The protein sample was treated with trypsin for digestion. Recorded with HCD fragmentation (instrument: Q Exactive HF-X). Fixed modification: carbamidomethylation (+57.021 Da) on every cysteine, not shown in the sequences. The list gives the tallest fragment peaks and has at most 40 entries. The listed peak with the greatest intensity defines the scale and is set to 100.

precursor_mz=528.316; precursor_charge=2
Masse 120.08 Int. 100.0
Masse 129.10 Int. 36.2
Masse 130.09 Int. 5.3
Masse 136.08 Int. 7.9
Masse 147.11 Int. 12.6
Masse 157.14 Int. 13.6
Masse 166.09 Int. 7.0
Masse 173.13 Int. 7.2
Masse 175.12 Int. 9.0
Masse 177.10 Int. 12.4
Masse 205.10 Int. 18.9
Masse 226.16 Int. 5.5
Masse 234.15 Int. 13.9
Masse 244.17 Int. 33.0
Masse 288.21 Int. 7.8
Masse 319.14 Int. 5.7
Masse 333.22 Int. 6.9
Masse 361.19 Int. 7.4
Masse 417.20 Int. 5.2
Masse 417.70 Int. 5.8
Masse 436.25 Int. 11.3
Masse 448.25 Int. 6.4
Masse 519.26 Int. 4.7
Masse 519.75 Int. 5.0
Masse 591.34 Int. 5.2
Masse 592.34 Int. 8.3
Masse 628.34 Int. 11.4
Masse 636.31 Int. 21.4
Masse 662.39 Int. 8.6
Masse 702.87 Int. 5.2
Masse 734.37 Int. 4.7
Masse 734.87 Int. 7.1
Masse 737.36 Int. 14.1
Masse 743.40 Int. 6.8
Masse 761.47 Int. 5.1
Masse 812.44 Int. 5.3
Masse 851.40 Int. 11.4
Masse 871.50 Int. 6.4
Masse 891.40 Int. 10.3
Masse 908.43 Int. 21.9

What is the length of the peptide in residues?
10 residues in total.

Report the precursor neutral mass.
From (m/z − 1.00728) × 2 we get 1054.617 Da.

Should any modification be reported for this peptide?
No, none to report.

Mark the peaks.
- y(1)-H2O, 129.10
- y(1)-NH3, 130.09
- y(1), 147.11
- a(2), 157.14
- y(2)-H2O, 226.16
- y(2), 244.17
- y(8) 2+, 436.25
- b(6), 628.34
- y(7), 743.40
- y(8), 871.50

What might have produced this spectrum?
#1 AIKEADAIPK [secure]

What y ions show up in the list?
y1, y2, y7 and y8.

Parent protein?
Pyruvate dehydrogenase E1 component subunit alpha (pdhA, A0A1D2LH44, Brochothrix thermosphacta), residues 331 to 340.